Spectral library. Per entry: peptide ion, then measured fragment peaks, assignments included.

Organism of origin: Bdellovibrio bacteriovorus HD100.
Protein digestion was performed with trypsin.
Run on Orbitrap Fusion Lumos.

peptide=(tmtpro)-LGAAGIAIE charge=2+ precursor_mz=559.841
#1 148.0601, 3.8 [y1]
#2 157.1332, 6.1 [internal IA-CO]
#3 185.1278, 3.5 [internal IA]
#4 226.8248, 7.1
#5 261.1438, 9.5 [y2]
#6 273.6817, 1.5
#7 305.2140, 1.6 [tag ion]
#8 309.2001, 9.6
#9 337.7109, 8.7
#10 380.2556, 2.2
#11 390.3033, 1.6 [a1]
#12 418.2977, 5.9 [b1]
#13 451.7896, 2.3
#14 475.3191, 3.6 [b2]
#15 518.3605, 2.0 [a3]
#16 546.3560, 16.4 [b3]
#17 617.3930, 10.8 [b4]
#18 673.4115, 1.6
#19 674.4141, 100.0 [b5]
#20 759.5031, 6.9 [a6]
#21 786.5106, 1.1
#22 787.4979, 22.9 [b6]
#23 830.5417, 1.0 [a7]
#24 858.5347, 22.7 [b7]
ID confidence: 0.99

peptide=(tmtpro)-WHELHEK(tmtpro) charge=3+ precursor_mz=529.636
#1 110.0711, 69.9 [imm H]
#2 223.1552, 7.8 [internal LH-CO]
#3 226.8247, 43.8
#4 230.1700, 8.3
#5 234.1232, 5.3
#6 239.1138, 6.8 [internal HE-CO]
#7 249.0979, 6.3 [internal HE-H2O]
#8 251.1507, 10.8 [internal LH]
#9 267.1085, 19.1 [internal HE]
#10 292.1690, 13.2
#11 296.2040, 4.7
#12 300.6821, 72.1
#13 305.2143, 22.3 [tag ion]
#14 314.6797, 63.0 [b2(2+)]
#15 359.2140, 59.9 [y3(2+)]
#16 365.2033, 15.9
#17 379.2009, 68.8 [b3(2+)]
#18 380.1917, 13.2 [internal HEL]
#19 415.7563, 9.2 [y4(2+)]
#20 421.7461, 7.8
#21 435.7437, 12.9 [b4(2+)]
#22 451.3199, 90.1 [y1]
#23 458.2355, 7.3
#24 463.2990, 15.1 [a1]
#25 490.2743, 24.8
#26 491.2930, 42.0 [b1]
#27 504.2725, 8.7 [b5(2+)]
#28 548.8082, 15.2 [y6(2+)]
#29 556.2835, 7.7
#30 562.3524, 9.6 [y2-H2O]
#31 568.7949, 11.8 [b6(2+)]
#32 577.7983, 6.7
#33 580.3621, 100.0 [y2]
#34 600.3574, 15.7 [a2]
#35 628.3517, 40.2 [b2]
#36 641.8455, 7.3
#37 669.3646, 5.4
#38 670.3626, 5.4
#39 675.3914, 5.5
#40 713.3828, 21.2
#41 715.3882, 10.6
#42 716.3892, 26.5
#43 717.4209, 45.9 [y3]
#44 729.3995, 17.2 [a3]
#45 757.3943, 66.5 [b3]
#46 830.5057, 17.4 [y4]
#47 842.4833, 8.2 [a4]
#48 846.4046, 3.7
#49 870.4768, 38.3 [b4]
#50 899.4357, 3.0
#51 915.9346, 2.5
#52 935.4724, 2.7
#53 959.5458, 6.6 [y5]
#54 979.5444, 3.2 [a5]
#55 981.4635, 3.8
#56 1007.5372, 3.2 [b5]
#57 1087.3507, 3.0
#58 1096.6029, 4.9 [y6]
#59 1259.6390, 3.8
#60 1264.6235, 10.3
#61 1270.6387, 3.9
#62 1272.6503, 7.8
#63 1276.6655, 17.4
#64 1278.6436, 3.1
ID confidence: 0.99

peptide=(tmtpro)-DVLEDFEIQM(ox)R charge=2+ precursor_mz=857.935
#1 226.8214, 25.6
#2 226.8350, 1.4
#3 230.1701, 2.8
#4 258.1559, 1.9 [y2-CH4SO]
#5 267.0440, 1.1
#6 270.8029, 1.0
#7 279.9720, 1.1
#8 305.2142, 3.1 [tag ion]
#9 323.2246, 2.0
#10 345.2230, 2.8
#11 418.2942, 1.3
#12 420.2406, 13.6 [b1]
#13 451.3188, 2.2
#14 491.3139, 1.4 [a2]
#15 499.2969, 5.0 [y4-CH4SO]
#16 503.2578, 1.3
#17 519.3085, 4.8 [b2]
#18 632.3935, 5.2 [b3]
#19 703.6484, 1.1
#20 745.5284, 1.6
#21 761.4366, 3.3 [b4]
#22 775.4070, 16.8 [y6-CH4SO]
#23 783.4062, 5.3
#24 788.6652, 1.2
#25 816.9285, 3.1
#26 825.9340, 100.0 [p-CH4SO(2+)]
#27 839.4069, 3.1 [y6]
#28 848.9306, 2.9 [p-H2O(2+)]
#29 850.4202, 2.7
#30 876.4619, 13.0 [b5]
#31 890.4325, 5.2 [y7-CH4SO]
#32 995.5312, 1.7 [a6]
#33 1019.4770, 2.8 [y8-CH4SO]
#34 1023.5314, 3.6 [b6]
#35 1084.8048, 1.4
#36 1132.5632, 3.6 [y9-CH4SO]
#37 1133.5885, 1.2
#38 1152.5635, 8.2 [b7]
#39 1231.6272, 12.0 [y10-CH4SO]
#40 1237.6584, 1.2 [a8]
#41 1265.6541, 3.7 [b8]
#42 1308.6996, 1.4
#43 1421.7023, 2.6
#44 1472.7130, 3.1
#45 1489.7236, 18.3
#46 1492.7401, 7.8
#47 1495.7448, 20.2
#48 1518.7126, 2.7
#49 1523.7570, 1.7
#50 1553.7373, 2.0
#51 1554.7360, 2.9
#52 1559.7468, 3.4
ID confidence: 0.99

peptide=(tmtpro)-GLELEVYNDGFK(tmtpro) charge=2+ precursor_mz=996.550
#1 226.8100, 16.2
#2 226.8258, 84.6
#3 230.1697, 16.3
#4 232.1770, 7.6
#5 233.1799, 8.8
#6 305.2130, 23.0 [tag ion]
#7 362.2360, 32.8 [b1]
#8 376.2508, 7.2
#9 382.9814, 6.3
#10 388.2881, 11.0
#11 447.3246, 6.5 [a2]
#12 451.3198, 52.0 [y1]
#13 455.5755, 4.9
#14 475.3189, 27.0 [b2]
#15 576.3665, 12.3 [a3]
#16 598.3871, 10.9 [y2]
#17 604.3620, 74.3 [b3]
#18 654.4069, 8.6
#19 655.4094, 96.3 [y3]
#20 689.4488, 8.9 [a4]
#21 717.4451, 34.7 [b4]
#22 725.4523, 6.9
#23 745.3506, 6.4
#24 745.4276, 6.0
#25 752.4272, 6.7 [y4-H2O]
#26 764.4460, 6.6
#27 770.4379, 17.9 [y4]
#28 805.4467, 8.0
#29 811.4774, 6.3
#30 818.4927, 10.0 [a5]
#31 846.4878, 100.0 [b5]
#32 861.9933, 5.9
#33 875.4967, 6.8
#34 875.9977, 13.1
#35 884.4785, 36.1 [y5]
#36 911.0214, 15.4
#37 917.5464, 7.9
#38 945.5580, 66.7 [b6]
#39 947.0329, 27.3
#40 987.5420, 14.1 [p-H2O(2+)]
#41 1047.5392, 59.9 [y6]
#42 1080.6283, 5.1 [a7]
#43 1100.3817, 5.4
#44 1108.6125, 31.8 [b7]
#45 1109.6294, 6.1
#46 1146.6082, 24.3 [y7]
#47 1155.9559, 6.9
#48 1222.6650, 13.4 [b8]
#49 1275.6553, 18.8 [y8]
#50 1337.6826, 42.8 [b9]
#51 1388.7478, 12.1 [y9]
#52 1394.7159, 7.6 [b10]
#53 1517.7823, 8.0 [y10]
#54 1541.7765, 7.8 [b11]
#55 1601.8385, 6.3
#56 1687.8988, 9.7
#57 1760.9418, 8.2
#58 1812.9545, 6.7
#59 1813.9424, 10.9
#60 1819.9781, 11.4
#61 1830.9607, 42.9
#62 1835.9846, 19.9
#63 1836.9622, 25.3
#64 1837.9718, 32.3
ID confidence: 0.99

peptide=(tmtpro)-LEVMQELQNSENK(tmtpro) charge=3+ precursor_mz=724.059
#1 226.0819, 2.3
#2 226.8101, 9.1
#3 226.8259, 38.4
#4 233.1793, 2.5
#5 240.0971, 2.5 [internal QE-H2O]
#6 241.0810, 4.4
#7 242.1491, 3.1 [internal LQ]
#8 243.1081, 3.9 [internal QN]
#9 258.1075, 13.2 [internal QE]
#10 260.1054, 8.7 [internal MQ]
#11 305.2147, 8.5 [tag ion]
#12 313.1138, 4.7
#13 323.7090, 2.9
#14 353.1806, 3.1 [internal QEL-H2O]
#15 371.1918, 2.2 [internal QEL]
#16 372.1201, 3.9
#17 388.2880, 12.2
#18 389.1475, 8.8 [internal MQE]
#19 389.2280, 12.5
#20 390.3053, 2.3 [a1]
#21 418.2982, 13.2 [b1]
#22 450.3204, 2.2
#23 451.3192, 28.4 [y1]
#24 453.2580, 5.8
#25 486.2411, 2.8
#26 488.2137, 2.2 [internal EVMQ]
#27 503.2678, 3.3 [y6-H2O(2+)]
#28 503.7602, 2.4 [y6-NH3(2+)]
#29 517.7773, 14.4
#30 547.3411, 38.1 [b2]
#31 550.3899, 2.6
#32 564.3636, 2.5
#33 565.3630, 37.9 [y2]
#34 618.4123, 6.1 [a3]
#35 628.3990, 3.0 [b3-H2O]
#36 645.4080, 6.1
#37 646.4086, 100.0 [b3]
#38 676.3947, 4.8 [y3-H2O]
#39 694.4043, 19.4 [y3]
#40 749.4556, 3.0 [a4]
#41 763.4225, 3.8 [y4-H2O]
#42 764.4188, 3.9
#43 776.4490, 4.6
#44 777.4486, 61.4 [b4]
#45 781.4355, 22.5 [y4]
#46 794.4780, 3.9
#47 860.4458, 2.5
#48 877.5039, 2.5
#49 878.4528, 13.1 [y5-NH3]
#50 887.4980, 2.3 [b5-H2O]
#51 894.4758, 2.2
#52 895.4790, 22.2 [y5]
#53 905.5081, 25.7 [b5]
#54 1005.5282, 2.3 [y6-H2O]
#55 1006.5150, 10.4 [y6-NH3]
#56 1017.5099, 3.2
#57 1023.5373, 6.3 [y6]
#58 1033.5581, 3.2
#59 1034.5494, 53.5 [b6]
#60 1119.6246, 3.7
#61 1147.6393, 14.3 [b7]
#62 1155.9155, 2.4
#63 1164.6582, 2.1
#64 1286.6096, 2.3
ID confidence: 0.99